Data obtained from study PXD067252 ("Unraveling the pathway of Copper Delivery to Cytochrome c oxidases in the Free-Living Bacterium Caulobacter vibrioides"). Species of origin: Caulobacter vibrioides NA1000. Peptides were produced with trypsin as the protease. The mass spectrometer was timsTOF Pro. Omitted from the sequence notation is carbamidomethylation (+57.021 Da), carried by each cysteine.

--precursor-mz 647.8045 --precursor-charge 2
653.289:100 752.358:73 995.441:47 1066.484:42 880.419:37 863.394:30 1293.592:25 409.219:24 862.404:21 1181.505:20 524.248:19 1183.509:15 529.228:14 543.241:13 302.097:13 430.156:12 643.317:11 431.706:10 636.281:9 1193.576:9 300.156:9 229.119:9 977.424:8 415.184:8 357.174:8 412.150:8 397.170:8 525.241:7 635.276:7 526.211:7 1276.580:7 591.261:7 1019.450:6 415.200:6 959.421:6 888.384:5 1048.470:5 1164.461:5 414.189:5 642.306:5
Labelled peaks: 409.219 is y3, 524.248 is y4, 653.289 is y5, 752.358 is y6, 880.419 is y7, 995.441 is y8, 1066.484 is y9, 1181.505 is y10, 591.261 is y10++, 229.119 is b2, 300.156 is b3, 415.184 is b4, 543.241 is b5, 642.306 is b6, 635.276 is y5-H2O, 862.404 is y7-H2O, 863.394 is y7-NH3, 431.706 is y7-H2O++, 977.424 is y8-H2O, 1048.470 is y9-H2O, 397.170 is b4-H2O, 526.211 is b5-NH3, 302.097 is internal-DAD, 430.156 is internal-DADQ
ID: IDADQVEDYAR
Estimated probability: 0.90
Other contenders: none
Mods: none
Error: +8.3 ppm
Bonds covered: 8 of 10